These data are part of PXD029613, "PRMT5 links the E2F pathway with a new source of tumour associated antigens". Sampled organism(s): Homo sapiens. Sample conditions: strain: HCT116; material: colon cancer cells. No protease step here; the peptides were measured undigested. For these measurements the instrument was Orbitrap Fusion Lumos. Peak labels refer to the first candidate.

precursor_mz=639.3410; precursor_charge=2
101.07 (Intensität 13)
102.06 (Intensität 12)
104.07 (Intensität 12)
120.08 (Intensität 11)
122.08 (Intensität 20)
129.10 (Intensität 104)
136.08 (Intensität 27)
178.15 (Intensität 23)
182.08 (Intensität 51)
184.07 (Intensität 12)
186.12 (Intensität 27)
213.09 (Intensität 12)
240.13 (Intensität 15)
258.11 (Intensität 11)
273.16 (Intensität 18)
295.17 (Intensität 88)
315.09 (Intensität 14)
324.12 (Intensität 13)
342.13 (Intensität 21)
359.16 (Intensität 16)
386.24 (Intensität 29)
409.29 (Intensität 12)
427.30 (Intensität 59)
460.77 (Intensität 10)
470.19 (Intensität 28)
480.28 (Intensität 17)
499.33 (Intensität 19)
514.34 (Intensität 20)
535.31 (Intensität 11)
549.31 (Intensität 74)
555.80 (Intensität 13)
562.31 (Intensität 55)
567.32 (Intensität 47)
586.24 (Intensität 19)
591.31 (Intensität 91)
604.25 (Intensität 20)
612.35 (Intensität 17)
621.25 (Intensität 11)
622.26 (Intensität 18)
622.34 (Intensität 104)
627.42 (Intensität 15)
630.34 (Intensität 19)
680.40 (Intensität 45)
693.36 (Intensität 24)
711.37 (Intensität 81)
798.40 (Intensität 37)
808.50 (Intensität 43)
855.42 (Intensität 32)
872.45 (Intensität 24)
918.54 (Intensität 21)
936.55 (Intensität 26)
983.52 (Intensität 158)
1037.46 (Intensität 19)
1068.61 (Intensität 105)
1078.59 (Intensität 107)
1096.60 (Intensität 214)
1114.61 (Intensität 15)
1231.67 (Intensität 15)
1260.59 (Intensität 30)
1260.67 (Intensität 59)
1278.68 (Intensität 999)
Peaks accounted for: immonium Q (101.07), immonium E (102.06), immonium Y (136.08), y1 (182.08), b2 (213.09), SGK internal (273.16), y2 (295.17), b3-H2O (324.12), b3 (342.13), TEQ internal (359.16), KLSG internal (386.24), b4 (470.19), y4 (480.28), y5-H2O (549.31), y5 (567.32), parent-H2O²⁺ (630.34), y6 (680.40), b6-H2O (693.36), b6 (711.37), b7 (798.40), y7 (808.50), b8 (855.42), y8-H2O (918.54), y8 (936.55), b9 (983.52), a10 (1068.61), b10-H2O (1078.59), b10 (1096.60)
Candidate peptides:
- [Gln->pyro-Glu]-QTEQKLSGKLY, 99%
Modifications: cyclisation to pyroglutamate on the N-terminus | Share of listed intensity explained: 42% | Backbone bonds with an ion: 9 of 10 | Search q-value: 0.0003 | Source protein: Kinesin-1 heavy chain (KIF5B, P33176) | Protein positions: 218-228 | Species: Homo sapiens | Neutral mass: 1276.667 Da